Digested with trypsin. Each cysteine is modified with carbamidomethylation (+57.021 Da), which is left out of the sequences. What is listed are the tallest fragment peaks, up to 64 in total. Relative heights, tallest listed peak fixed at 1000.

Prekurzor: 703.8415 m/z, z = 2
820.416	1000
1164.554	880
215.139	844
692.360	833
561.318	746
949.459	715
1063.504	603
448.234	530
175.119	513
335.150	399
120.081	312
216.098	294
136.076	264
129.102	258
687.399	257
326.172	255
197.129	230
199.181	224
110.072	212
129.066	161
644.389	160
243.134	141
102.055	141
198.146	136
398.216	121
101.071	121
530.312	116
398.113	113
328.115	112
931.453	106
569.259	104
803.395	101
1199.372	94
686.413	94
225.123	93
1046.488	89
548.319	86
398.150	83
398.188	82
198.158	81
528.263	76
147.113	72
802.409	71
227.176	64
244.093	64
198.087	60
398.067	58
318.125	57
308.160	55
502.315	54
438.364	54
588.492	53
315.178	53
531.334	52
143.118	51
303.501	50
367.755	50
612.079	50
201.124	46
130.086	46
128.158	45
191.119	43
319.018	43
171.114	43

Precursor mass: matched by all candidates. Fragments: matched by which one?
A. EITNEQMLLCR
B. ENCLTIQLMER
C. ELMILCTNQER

The answer is A. b and y ions matched to peaks: 10 for A, 2 for B and 3 for C.

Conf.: high, 99%
Peak annotations:
ion	m/z
immonium Q	101.07
a1	102.06
y1	175.12
internal TN-H2O	198.09
internal LL-CO	199.18
a2	215.14
internal TN	216.10
b2-H2O	225.12
internal LL	227.18
b2	243.13
internal NE	244.09
y2-NH3	318.13
b3-H2O	326.17
y2	335.15
y3	448.23
y4	561.32
b5-H2O	569.26
y5	692.36
y6-NH3	803.40
y6	820.42
y7-H2O	931.45
y7	949.46
y8	1063.50
y9	1164.55